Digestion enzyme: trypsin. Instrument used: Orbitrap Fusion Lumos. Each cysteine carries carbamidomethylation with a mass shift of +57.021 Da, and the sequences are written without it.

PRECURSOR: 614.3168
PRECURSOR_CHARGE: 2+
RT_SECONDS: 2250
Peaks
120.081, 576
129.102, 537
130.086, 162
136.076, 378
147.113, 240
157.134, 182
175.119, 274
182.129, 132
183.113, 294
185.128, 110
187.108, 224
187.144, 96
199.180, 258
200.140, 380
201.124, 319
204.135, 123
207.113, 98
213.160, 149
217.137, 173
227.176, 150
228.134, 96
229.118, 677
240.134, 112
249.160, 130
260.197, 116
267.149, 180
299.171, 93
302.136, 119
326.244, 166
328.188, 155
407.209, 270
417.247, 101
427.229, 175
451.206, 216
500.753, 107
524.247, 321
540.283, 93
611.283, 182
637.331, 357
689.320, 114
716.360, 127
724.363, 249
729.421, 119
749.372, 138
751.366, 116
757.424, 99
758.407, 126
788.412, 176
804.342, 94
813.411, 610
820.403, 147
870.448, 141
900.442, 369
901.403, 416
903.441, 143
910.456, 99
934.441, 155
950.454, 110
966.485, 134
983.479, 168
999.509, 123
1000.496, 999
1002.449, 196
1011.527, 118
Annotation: 427.23 is y4; 716.36 is y7 +STT; 813.41 is y8 +P; 407.21 is y8++; 900.44 is y9 +S; 999.51 is y10 +V; 229.12 is b2 +LD; 328.19 is b3 +V; 201.12 is a2; 302.14 is internal DVS; 524.25 is internal PSTTH; 637.33 is internal PSTTHI
Ranked matches:
1. LDVSPSTTHISA [85%]
Formula: C52H86N14O20 | Monoisotopic mass: 1226.6143 Da | Mass error: +3.9 ppm | Share of listed intensity explained: 26% | Stretches of unproven order: L1-D2, S6-T8, H9-A12